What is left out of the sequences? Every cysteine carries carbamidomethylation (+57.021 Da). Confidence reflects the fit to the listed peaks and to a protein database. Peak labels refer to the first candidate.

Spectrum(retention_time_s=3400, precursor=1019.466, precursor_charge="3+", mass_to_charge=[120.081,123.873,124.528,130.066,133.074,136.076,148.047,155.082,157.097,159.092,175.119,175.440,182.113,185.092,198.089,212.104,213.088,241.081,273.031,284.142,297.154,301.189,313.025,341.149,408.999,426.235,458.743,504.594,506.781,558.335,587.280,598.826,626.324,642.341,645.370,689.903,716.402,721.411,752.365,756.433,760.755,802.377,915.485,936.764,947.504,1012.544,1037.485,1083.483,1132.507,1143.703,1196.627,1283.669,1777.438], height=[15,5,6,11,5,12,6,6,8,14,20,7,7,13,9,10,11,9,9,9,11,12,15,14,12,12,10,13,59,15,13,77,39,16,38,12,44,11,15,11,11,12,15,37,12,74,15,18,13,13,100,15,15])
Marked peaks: 175.119: y1 | 558.335: y6 | 645.370: y7 | 716.402: y8 | 915.485: y10 | 1012.544: y11 | 506.781: y11^2 | 1196.627: y13 | 598.826: y13^2 | 1283.669: y14 | 642.341: y14^2 | 157.097: internal SP-CO | 185.092: internal SP | 213.088: internal DP | 297.154: internal PAQ | 120.081: immonium F | 159.092: immonium W
Putative peptide: [+42.0106]-QCAADFPWELDPDWSPSPAQASGAAALR
How sure: good
Modifications: acetylation on the N-terminus
Molecular formula: C135H194N36O44S
Calculated monoisotopic mass: 3055.3770 Da
Share of listed intensity explained: 55%
Protein: Prolyl 3-hydroxylase 1 (P3H1, Q32P28)
Residues: 78-105
Protein's organism: Homo sapiens

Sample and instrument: The sample was prepared from Homo sapiens. Fragmented by HCD.